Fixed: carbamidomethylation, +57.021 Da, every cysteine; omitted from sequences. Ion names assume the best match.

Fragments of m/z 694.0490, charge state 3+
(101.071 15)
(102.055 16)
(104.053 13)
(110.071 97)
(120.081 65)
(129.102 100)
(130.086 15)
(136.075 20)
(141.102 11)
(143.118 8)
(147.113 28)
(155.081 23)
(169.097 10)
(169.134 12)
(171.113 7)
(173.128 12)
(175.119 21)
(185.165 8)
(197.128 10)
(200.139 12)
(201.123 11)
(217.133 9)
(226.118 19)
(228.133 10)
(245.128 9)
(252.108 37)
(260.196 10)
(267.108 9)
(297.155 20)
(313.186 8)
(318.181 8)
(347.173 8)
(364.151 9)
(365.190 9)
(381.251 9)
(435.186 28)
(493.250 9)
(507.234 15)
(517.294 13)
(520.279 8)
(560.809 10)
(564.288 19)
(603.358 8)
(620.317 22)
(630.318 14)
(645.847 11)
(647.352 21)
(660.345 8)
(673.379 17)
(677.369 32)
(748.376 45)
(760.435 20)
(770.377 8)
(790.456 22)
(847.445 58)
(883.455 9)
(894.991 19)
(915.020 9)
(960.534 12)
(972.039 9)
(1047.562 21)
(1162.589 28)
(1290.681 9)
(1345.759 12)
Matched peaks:
mz,ion
175.119,y1
507.234,y4
620.317,y5
748.376,y6
847.445,y7
960.534,y8
1047.562,y9
1162.589,y10
1290.681,y11
645.847,y11²⁺
915.020,y16²⁺
972.039,y17²⁺
252.108,b2
365.190,b3
493.250,b4
564.288,b5
677.369,b6
790.456,b7
517.294,b9²⁺
560.809,b10²⁺
660.345,b6-NH3
173.128,internal SI-CO
200.139,internal NI-CO
201.123,internal SI
228.133,internal NI
313.186,internal IQA
101.071,imm(Q)
110.071,imm(H)
Rank 1: HNIQALLKDSIVQLCTAR
Posterior probability: 99%
Molecular formula: C89H154N28O27S
Mass error: -0.3 ppm
Matched intensity: 49%
Bond coverage: 15 of 17
Protein match: cAMP-dependent protein kinase type I-alpha regulatory subunit (PRKAR1A, P10644)
Observed mass: 2079.125 Da
Order not shown by the fragments: C15-A17

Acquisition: The sample material stems from Homo sapiens. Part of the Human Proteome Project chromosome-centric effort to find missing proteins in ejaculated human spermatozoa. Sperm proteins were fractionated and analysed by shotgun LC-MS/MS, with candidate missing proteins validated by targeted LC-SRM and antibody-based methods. Conditions of this sample: material: ejaculated spermatozoa. Peptides were produced with trypsin as the protease. Fragmentation was carried out by HCD.